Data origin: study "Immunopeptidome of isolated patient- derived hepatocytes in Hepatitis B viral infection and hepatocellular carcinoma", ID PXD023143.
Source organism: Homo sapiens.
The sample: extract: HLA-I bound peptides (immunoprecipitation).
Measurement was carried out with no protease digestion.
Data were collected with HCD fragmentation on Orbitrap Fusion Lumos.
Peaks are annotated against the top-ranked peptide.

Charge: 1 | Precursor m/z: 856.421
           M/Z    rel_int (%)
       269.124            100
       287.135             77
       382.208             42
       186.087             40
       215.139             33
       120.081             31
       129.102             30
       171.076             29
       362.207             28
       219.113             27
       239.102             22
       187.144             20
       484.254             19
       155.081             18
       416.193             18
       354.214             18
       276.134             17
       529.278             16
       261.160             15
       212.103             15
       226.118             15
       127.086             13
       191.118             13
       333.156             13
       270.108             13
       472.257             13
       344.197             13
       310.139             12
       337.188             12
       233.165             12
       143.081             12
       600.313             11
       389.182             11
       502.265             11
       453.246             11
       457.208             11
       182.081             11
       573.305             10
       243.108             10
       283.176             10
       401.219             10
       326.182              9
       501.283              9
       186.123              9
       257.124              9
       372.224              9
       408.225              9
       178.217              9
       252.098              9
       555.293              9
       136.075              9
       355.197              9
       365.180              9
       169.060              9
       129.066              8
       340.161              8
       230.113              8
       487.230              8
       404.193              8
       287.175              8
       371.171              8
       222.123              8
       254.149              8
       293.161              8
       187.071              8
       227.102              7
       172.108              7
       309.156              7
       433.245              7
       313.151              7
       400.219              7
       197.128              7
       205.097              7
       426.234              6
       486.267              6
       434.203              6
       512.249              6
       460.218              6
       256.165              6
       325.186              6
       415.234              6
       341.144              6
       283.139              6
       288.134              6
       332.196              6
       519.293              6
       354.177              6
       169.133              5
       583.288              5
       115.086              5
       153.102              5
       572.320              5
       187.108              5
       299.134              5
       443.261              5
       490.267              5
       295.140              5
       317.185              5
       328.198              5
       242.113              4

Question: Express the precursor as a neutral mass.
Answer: 855.414 Da = 1 × (m/z − 1.00728).

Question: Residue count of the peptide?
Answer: 8 residues.

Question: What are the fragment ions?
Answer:
* 182.081 = y1+ +Y
* 239.102 = y2+ +G
* 310.139 = y3+ +A
* 457.208 = y4+ +F
* 186.087 = b2+ +GQ
* 287.135 = b3+ +T
* 400.219 = b4+ +L
* 382.208 = b4-H2O+
* 529.278 = b5-H2O+
* 600.313 = b6-H2O+
* 372.224 = a4+
* 276.134 = internal FAG
* 332.196 = internal LFA
* 344.197 = internal TLF-H2O
* 362.207 = internal TLF
* 433.245 = internal TLFA
* 490.267 = internal QTLF
* 120.081 = Imm-F
* 136.075 = Imm-Y

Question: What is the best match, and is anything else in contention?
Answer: GQTLFAGY
P(correct): 0.99

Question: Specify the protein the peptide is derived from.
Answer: Small ribosomal subunit protein RACK1 (RACK1, P63244), residues 295 to 302.

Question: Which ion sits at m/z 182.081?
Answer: m/z 182.081 is identified as y1+, representing the last residue (Y), charge 1+.

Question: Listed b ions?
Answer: b2, b3 and b4.